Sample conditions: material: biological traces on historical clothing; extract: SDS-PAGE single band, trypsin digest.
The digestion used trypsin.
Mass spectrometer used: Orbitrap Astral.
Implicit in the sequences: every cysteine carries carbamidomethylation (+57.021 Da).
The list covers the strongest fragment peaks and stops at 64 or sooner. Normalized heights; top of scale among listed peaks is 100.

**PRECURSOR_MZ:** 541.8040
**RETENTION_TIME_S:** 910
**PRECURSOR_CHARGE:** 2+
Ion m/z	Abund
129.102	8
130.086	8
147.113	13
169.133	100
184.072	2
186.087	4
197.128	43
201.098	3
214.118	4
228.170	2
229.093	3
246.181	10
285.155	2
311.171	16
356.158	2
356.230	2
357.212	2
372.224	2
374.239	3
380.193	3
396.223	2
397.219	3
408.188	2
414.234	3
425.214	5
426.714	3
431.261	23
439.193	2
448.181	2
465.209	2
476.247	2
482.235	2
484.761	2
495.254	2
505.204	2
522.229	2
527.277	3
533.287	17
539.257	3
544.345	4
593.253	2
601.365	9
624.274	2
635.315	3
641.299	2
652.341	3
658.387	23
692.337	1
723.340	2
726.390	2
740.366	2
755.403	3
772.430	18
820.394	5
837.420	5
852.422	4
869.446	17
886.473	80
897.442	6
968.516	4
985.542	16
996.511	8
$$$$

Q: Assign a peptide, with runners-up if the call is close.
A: PVNNGGIGQVK
Match confidence: secure
Close rivals: n/a

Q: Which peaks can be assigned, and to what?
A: {"y1-H2O+": 129.102, "y1-NH3+": 130.086, "y1+": 147.113, "a2+": 169.133, "internal-GQ": 186.087, "b2+": 197.128, "internal-NN-CO": 201.098, "internal-VN": 214.118, "y2-H2O+": 228.170, "internal-NN": 229.093, "y2+": 246.181, "internal-GQV": 285.155, "b3+": 311.171, "y3-H2O+": 356.230, "y3-NH3+": 357.212, "y3+": 374.239, "a4+": 397.219, "b4-NH3+": 408.188, "y4-NH3+": 414.234, "b4+": 425.214, "y4+": 431.261, "b5-NH3+": 465.209, "b5+": 482.235, "y10-NH3++": 484.761, "b6-NH3+": 522.229, "precursor-NH3++": 533.287, "b6+": 539.257, "y5+": 544.345, "y6+": 601.365, "b7-NH3+": 635.315, "b7+": 652.341, "y7+": 658.387, "b8-NH3+": 692.337, "y8-NH3+": 755.403, "y8+": 772.430, "b9-NH3+": 820.394, "b9+": 837.420, "y9-NH3+": 869.446, "y9+": 886.473, "y10-NH3+": 968.516, "y10+": 985.542}

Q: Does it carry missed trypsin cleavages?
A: No missed cleavages.

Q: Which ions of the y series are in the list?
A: y1, y2, y3, y4, y5, y6, y7, y8, y9 and y10.